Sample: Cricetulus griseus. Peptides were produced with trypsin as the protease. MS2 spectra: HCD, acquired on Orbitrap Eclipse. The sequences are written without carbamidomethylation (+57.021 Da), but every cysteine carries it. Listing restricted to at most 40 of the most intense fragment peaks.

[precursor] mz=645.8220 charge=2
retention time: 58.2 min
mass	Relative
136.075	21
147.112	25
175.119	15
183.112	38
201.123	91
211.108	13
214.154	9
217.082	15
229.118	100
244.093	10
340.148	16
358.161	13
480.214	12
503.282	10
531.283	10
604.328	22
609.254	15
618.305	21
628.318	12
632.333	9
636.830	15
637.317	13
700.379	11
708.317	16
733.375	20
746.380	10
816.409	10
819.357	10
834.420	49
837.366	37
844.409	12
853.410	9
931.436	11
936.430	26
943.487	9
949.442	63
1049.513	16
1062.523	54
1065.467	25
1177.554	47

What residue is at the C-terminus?
Residue: lysine (K).

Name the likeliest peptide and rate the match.
IDLDTETEQVK
Match probability: 99%

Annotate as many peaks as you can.
147.112  y1
201.123  a2
211.108  b2-18
217.082  internal DT
229.118  b2
503.282  y4
604.328  y5
637.317  p-17^2
733.375  y6
816.409  y7-18
834.420  y7
931.436  y8-18
949.442  y8
1062.523  y9
1177.554  y10

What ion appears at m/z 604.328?
m/z 604.328 is due to y5, that is, the last 5 residues (TEQVK), charge 1+.

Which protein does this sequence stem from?
Monofunctional C1-tetrahydrofolate synthase, mitochondrial (Mthfd1l, G3GU10), residues 962 to 972.

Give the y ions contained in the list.
y1, y4, y5, y6, y7, y8, y9 and y10.